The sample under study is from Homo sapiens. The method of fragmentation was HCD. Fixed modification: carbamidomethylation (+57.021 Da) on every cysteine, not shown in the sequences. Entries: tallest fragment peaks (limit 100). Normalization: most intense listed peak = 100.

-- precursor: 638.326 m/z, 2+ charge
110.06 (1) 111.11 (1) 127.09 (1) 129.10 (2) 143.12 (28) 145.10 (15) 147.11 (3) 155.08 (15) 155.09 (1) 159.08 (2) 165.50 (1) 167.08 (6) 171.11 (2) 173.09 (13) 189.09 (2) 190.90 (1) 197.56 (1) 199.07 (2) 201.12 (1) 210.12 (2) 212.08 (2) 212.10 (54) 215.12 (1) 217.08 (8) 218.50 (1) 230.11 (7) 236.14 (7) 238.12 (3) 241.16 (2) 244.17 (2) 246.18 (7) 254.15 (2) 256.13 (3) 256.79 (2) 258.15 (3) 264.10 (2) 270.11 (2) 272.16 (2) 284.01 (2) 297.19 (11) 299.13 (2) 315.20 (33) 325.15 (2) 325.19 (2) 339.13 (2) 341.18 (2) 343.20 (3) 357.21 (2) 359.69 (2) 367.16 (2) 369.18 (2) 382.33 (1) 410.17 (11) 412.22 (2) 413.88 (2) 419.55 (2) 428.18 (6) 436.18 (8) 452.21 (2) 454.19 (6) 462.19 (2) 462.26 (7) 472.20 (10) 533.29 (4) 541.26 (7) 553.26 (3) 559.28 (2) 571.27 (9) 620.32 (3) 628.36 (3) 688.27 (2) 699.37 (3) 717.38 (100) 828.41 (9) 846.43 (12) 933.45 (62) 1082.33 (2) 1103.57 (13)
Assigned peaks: 129.10 y1-H2O, 143.12 internal GI-CO, 145.10 a2, 147.11 y1, 155.08 b2-H2O, 159.08 internal TG, 171.11 internal GI, 173.09 b2, 189.09 internal SE-CO, 199.07 internal SE-H2O, 201.12 internal IS, 212.10 b3-H2O, 217.08 internal SE, 230.11 b3, 238.12 internal PSA-H2O, 246.18 y2, 254.15 internal TGI-H2O, 256.13 internal PSA, 258.15 internal GIS, 272.16 internal TGI, 315.20 a4, 325.19 b4-H2O, 343.20 b4, 357.21 y3-H2O, 412.22 b5-H2O, 462.26 y4, 472.20 internal PSASE, 533.29 y5, 541.26 b6-H2O, 559.28 b6, 571.27 internal PSASEV, 620.32 y6, 699.37 y7-H2O, 717.38 y7, 828.41 y8-H2O, 846.43 y8, 933.45 y9, 1103.57 y11
Possible peptides:
- ATGISEPSASEVK (0.99)
Elemental formula: C53H90N14O22
Bond coverage: 10 of 12
Taxon: Homo sapiens
Residues whose order the peaks leave open: A1-T2, S10-E11